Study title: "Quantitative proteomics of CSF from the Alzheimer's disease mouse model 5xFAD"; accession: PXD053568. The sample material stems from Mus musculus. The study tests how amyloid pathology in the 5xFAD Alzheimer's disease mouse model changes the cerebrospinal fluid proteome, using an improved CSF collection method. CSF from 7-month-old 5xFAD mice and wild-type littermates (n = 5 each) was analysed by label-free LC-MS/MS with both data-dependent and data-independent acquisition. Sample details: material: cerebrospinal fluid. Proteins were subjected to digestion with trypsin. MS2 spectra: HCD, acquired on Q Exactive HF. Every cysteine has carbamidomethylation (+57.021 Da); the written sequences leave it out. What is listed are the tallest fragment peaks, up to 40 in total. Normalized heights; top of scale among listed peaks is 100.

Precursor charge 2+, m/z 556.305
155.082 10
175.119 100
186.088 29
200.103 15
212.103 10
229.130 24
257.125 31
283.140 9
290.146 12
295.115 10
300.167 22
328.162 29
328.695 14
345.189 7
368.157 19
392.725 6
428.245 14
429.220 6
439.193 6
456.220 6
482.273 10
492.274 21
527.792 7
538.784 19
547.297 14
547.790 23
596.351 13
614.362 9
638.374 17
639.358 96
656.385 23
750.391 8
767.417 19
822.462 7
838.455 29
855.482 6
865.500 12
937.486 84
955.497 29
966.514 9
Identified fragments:
y1 175.119
y5-NH3 639.358
b10 937.486
b4 257.125
b3 186.088
b5 328.162
y7-NH3 838.455
a4 229.130
precursor-NH3^2 547.790
y5 656.385
a5 300.167
y9^2 492.274
y6-NH3 767.417
y5-H2O 638.374
int. AQ 200.103
y7^2 428.245
precursor-H2O^2 547.297
y5^2 328.695
y2 290.146
int. PLRD 482.273
y9-NH3 966.514
y10^2 527.792
b9 822.462
y6^2 392.725
b6 456.220
y3-NH3 429.220
b6-NH3 439.193
y7 855.482
Best match: GAGAAQPLRDR [0.99]
Mods: none; Molecular formula: C45H78N18O15; Theoretical neutral mass: 1110.5894 Da; From protein: Apolipoprotein E (Apoe, P08226); Residues: 206-216; Protein's organism: Mus musculus; Termini: one end was not made by the enzyme